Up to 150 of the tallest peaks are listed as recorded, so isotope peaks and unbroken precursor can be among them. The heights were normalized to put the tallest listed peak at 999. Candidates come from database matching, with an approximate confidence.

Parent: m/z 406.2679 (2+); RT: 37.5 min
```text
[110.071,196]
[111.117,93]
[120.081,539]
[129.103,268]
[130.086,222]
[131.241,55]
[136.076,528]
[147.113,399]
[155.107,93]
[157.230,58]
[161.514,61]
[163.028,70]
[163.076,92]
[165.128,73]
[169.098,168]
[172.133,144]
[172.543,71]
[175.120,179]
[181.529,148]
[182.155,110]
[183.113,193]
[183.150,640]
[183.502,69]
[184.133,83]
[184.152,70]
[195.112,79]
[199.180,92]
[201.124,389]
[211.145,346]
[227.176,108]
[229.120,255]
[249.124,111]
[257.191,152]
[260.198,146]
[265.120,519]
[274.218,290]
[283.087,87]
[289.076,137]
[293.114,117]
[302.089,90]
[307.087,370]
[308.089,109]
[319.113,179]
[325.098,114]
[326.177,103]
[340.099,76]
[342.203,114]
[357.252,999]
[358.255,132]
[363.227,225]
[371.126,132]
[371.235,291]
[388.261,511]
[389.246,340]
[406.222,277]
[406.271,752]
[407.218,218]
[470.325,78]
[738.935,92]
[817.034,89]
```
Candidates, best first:
1. LDLLPIK | fairly confident
Mods: none | Monoisotopic mass: 810.5215 Da | Share of listed intensity explained: 29% | Neutral mass: 810.521 Da
Labelled peaks: 129.103 y_1-H2O; 130.086 y_1-NH3; 147.113 y_1; 201.124 a_2; 229.120 b_2; 260.198 y_2; 342.203 b_3; 357.252 y_3; 358.255 y_3 iso1; 406.271 precursor++

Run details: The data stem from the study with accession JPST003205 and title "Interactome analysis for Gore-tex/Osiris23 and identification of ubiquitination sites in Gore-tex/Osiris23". The sample was sourced from Drosophila melanogaster. Sample details: strain: Schneider 2 (S2) cells; material: cultured cells; medium: Sf-900II serum-free medium. Digested with trypsin.